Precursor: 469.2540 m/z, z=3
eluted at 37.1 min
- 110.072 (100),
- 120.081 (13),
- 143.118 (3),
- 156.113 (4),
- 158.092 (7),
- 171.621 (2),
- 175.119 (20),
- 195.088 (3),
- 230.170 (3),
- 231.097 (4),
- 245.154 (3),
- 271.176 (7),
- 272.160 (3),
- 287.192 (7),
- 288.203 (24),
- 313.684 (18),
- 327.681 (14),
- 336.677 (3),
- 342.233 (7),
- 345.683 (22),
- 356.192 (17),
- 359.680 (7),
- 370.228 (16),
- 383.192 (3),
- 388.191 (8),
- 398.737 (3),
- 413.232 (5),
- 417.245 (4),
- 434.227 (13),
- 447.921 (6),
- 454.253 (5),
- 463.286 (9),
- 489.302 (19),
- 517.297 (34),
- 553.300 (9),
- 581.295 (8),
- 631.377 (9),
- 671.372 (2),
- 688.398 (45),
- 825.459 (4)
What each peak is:
y1 +R: 175.119
y2 +L: 288.203
y3 +E: 417.245
y5 +LT: 631.377
y6 +G: 688.398
y7 +H: 825.459
y7^2: 413.232
b1 +[TMT6plex]-G: 287.192
b2 +M[Oxidation]: 434.227
b3 +F: 581.295
b4^2 +H: 359.680
b5^2 +G: 388.191
y1-17: 158.092
y2-17: 271.176
y6-17: 671.372
b2-64: 370.228
b3-64: 517.297
a3: 553.300
parent-64^3: 447.921
int. HG: 195.088
int. TE: 231.097
int. GLT: 272.160
Imm-H: 110.072
Imm-F: 120.081
whole tag: 230.170
Best hit: [TMT6plex]-GM[Oxidation]FHGLTELR 99%
Modified residues: a TMT 6/10/11-plex tag on the N-terminus and oxidation on M2
Precursor mass error: +1.1 ppm
Intensity explained: 73%
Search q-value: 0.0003
Organism: Rattus norvegicus
Observed mass: 1404.740 Da
Order not fixed by the main ion series: L6-T7

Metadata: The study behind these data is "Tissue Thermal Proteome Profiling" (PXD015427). Taxon: Rattus norvegicus. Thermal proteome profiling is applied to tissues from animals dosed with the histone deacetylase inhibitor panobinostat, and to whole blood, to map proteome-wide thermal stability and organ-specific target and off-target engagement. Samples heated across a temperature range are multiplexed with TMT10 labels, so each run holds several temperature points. Proteolytic enzyme: trypsin. Acquisition: HCD on Q Exactive.